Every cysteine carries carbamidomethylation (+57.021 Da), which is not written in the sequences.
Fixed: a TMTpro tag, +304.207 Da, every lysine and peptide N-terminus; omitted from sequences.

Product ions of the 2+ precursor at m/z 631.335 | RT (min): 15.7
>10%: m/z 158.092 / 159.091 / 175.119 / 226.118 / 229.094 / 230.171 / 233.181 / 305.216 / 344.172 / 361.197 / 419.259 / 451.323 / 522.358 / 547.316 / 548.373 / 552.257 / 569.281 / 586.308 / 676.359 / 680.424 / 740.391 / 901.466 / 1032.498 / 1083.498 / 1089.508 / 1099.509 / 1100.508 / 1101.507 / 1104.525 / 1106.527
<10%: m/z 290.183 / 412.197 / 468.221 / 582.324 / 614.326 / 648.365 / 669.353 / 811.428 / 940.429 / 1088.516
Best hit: NQEPQWR (near certain)
Intensity explained: 41%
Backbone bonds with an ion: 5 of 6
Organism: Homo sapiens
Neutral mass: 1260.655 Da
Order not shown by the fragments: P4-Q5
Peak labels: y4 at 586.31 | b3 at 676.36 | y1 at 175.12 | y4-NH3 at 569.28 | b1 at 419.26 | b2 at 547.32 | W immonium at 159.09 | y2-NH3 at 344.17 | intact tag at 305.22 | y2 at 361.20 | y1-NH3 at 158.09 | b5 at 901.47 | a3 at 648.37 | int. PQW at 412.20

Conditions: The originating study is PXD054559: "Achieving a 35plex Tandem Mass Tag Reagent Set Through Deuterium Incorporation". Origin (species): Homo sapiens. Sample conditions: material: cells. The digest was prepared with trypsin. Fragmentation used: HCD.